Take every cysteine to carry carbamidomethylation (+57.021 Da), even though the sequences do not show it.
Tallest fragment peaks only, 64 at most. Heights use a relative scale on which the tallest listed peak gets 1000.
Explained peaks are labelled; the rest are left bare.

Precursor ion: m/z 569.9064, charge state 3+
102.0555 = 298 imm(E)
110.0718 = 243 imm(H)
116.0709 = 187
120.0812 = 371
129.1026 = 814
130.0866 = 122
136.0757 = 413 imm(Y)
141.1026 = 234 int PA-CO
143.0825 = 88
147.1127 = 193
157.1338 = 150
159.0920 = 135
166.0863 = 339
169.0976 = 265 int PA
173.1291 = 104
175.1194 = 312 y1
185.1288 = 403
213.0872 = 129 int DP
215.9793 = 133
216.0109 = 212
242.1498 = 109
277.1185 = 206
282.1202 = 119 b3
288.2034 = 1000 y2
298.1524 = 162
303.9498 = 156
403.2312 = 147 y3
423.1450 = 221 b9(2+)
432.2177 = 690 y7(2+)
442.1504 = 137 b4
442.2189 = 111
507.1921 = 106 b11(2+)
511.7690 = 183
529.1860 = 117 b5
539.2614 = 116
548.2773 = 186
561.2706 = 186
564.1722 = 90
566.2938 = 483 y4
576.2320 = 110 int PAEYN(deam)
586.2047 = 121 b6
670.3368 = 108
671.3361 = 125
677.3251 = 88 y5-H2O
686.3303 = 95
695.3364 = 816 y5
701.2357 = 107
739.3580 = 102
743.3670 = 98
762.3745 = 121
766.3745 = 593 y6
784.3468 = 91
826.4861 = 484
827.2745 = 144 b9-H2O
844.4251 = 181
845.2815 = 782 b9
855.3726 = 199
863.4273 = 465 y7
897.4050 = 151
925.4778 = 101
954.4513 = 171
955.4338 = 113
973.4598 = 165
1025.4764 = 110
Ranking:
* GSHCSGSGDPAEYN(deam)LR (near certain)
Calculated mass: 1706.6955 Da | Intensity explained: 52% | Bonds covered: 11 of 15 | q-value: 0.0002 | Precursor neutral mass: 1706.697 Da | Order taken from the database: G1-H3, S7-D9

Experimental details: The sample originates from Mus musculus. Digestion protease: trypsin. For these measurements the instrument was Q Exactive HF-X and fragmentation was done by HCD.